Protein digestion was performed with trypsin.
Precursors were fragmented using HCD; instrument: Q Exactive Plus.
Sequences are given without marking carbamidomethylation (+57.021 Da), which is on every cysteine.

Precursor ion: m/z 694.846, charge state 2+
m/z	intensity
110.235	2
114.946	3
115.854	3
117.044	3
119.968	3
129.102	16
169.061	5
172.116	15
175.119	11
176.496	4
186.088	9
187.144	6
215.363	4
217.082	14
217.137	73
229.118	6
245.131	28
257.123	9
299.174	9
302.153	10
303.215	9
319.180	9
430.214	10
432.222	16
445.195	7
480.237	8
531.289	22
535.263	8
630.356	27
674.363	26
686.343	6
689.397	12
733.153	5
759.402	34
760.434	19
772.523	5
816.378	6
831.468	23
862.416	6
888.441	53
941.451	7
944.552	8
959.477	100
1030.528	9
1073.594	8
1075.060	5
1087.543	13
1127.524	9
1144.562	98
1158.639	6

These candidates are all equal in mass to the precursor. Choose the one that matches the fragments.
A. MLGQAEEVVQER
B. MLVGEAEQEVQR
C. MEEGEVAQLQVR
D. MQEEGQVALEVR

Option A, MLGQAEEVVQER. Number of matched b and y ions: 13 for A, 5 for B, 1 for C and 1 for D.

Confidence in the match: very strong
Interpreted peaks:
  959.477 y8
  1144.562 y10
  217.137 a2
  888.441 y7
  759.402 y6
  245.131 b2
  630.356 y5
  531.289 y4
  432.222 y3
  1087.543 y9
  175.119 y1
  302.153 b3
  430.214 b4
  186.088 internal GQ
  299.174 internal LGQ
  1127.524 y10-NH3
  257.123 internal GQA
  480.237 y8^2+
  535.263 y9-H2O^2+
  229.118 internal EV
  686.343 precursor-NH3^2+